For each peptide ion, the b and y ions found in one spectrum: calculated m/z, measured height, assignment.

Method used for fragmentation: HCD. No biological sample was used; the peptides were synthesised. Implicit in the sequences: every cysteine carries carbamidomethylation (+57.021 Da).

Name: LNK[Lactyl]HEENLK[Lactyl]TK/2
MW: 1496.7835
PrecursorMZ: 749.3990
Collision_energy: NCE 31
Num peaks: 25
147.113 43 y1
228.134 14 b2
248.160 76 y2
412.201 7 b6++
428.250 76 b3
448.277 38 y3
469.222 9 b7++
535.777 35 y8++
561.361 5 y4
565.309 14 b4
625.822 1 b9++
635.836 100 y9++
675.404 15 y5
676.346 7 b10++
692.857 20 y10++
694.352 14 b5
804.446 36 y6
823.394 23 b6
933.489 65 y7
937.437 19 b7
1050.521 43 b8
1070.548 86 y8
1250.638 17 b9
1270.664 7 y9
1351.685 9 b10

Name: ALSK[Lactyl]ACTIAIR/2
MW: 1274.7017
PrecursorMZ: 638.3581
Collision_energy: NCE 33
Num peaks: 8
175.119 100 y1
185.128 93 b2
272.160 24 b3
288.203 26 y2
359.240 70 y3
472.277 5 b4
472.324 32 y4
573.372 57 y5

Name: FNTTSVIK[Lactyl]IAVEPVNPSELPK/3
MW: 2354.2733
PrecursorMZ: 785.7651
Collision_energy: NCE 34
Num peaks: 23
147.113 12 y1
244.166 28 y2
262.119 23 b2
357.250 10 y3
363.166 8 b3
482.261 26 b8++
490.774 11 y9++
538.803 7 b9++
650.314 6 b6
670.377 44 y6
763.398 14 b7
784.420 33 y7
786.438 15 b14++
883.488 6 y8
935.501 4 b17++
963.515 23 b8
980.541 100 y9
1076.599 8 b9
1109.584 35 y10
1147.636 8 b10
1208.652 25 y11
1279.689 19 y12
1392.773 7 y13

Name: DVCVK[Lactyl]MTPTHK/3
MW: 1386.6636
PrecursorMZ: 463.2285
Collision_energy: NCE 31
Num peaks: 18
147.113 90 y1
215.103 47 b2
241.640 11 y4++
284.172 35 y2
292.164 26 y5++
337.663 1 b5++
375.133 5 b3
385.219 18 y3
403.183 8 b6++
457.742 26 y7++
482.272 100 y4
552.757 15 b9++
583.320 66 y5
636.826 2 y10++
714.360 41 y6
805.358 2 b6
914.476 66 y7
1013.545 5 y8